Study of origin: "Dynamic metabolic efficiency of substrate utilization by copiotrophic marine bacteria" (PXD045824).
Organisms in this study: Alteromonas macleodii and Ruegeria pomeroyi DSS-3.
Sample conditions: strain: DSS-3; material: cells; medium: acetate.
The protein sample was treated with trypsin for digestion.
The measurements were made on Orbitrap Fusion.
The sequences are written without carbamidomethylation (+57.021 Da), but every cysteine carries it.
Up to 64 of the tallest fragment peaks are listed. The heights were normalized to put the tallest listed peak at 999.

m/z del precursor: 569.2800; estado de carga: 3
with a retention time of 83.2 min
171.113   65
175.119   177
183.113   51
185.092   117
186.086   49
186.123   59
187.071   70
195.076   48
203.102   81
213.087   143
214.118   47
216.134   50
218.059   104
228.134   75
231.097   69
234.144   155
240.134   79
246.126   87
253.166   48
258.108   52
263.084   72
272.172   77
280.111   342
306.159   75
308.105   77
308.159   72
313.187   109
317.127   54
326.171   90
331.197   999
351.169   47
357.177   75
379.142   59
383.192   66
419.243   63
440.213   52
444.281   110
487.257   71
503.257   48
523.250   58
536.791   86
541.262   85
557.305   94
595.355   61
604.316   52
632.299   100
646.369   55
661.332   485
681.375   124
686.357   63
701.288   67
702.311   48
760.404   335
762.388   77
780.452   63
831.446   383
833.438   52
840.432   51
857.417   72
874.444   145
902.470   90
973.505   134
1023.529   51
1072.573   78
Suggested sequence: ETLGGTCLNVGCIPSK, very high
Calculated mass: 1704.8175 Da
Cleavages seen: 8 of 15
Source protein: Dihydrolipoyl dehydrogenase (lpdA, Q5LXD1)
Neutral mass: 1704.818 Da
Annotated peaks:
171.113   65 internal LG
175.119   177 n/a
183.113   51 n/a
185.092   117 internal PS
186.086   49 n/a
186.123   59 internal NV-CO
187.071   70 n/a
195.076   48 n/a
203.102   81 a2
213.087   143 b2-H2O
214.118   47 internal NV
216.134   50 y2-H2O
218.059   104 internal GC
228.134   75 internal LN
231.097   69 b2
234.144   155 y2
240.134   79 n/a
246.126   87 n/a
253.166   48 n/a
258.108   52 n/a
263.084   72 n/a
272.172   77 n/a
280.111   342 n/a
306.159   75 n/a
308.105   77 n/a
308.159   72 n/a
313.187   109 y3-H2O
317.127   54 internal VGC
326.171   90 b3-H2O
331.197   999 y3
351.169   47 n/a
357.177   75 n/a
379.142   59 n/a
383.192   66 b4-H2O
419.243   63 n/a
440.213   52 b5-H2O
444.281   110 y4
487.257   71 n/a
503.257   48 n/a
523.250   58 n/a
536.791   86 n/a
541.262   85 b6-H2O
557.305   94 n/a
595.355   61 n/a
604.316   52 y5
632.299   100 n/a
646.369   55 n/a
661.332   485 y6
681.375   124 n/a
686.357   63 n/a
701.288   67 b7-H2O
702.311   48 n/a
760.404   335 y7
762.388   77 n/a
780.452   63 n/a
831.446   383 n/a
833.438   52 n/a
840.432   51 n/a
857.417   72 y8-NH3
874.444   145 y8
902.470   90 n/a
973.505   134 n/a
1023.529   51 n/a
1072.573   78 n/a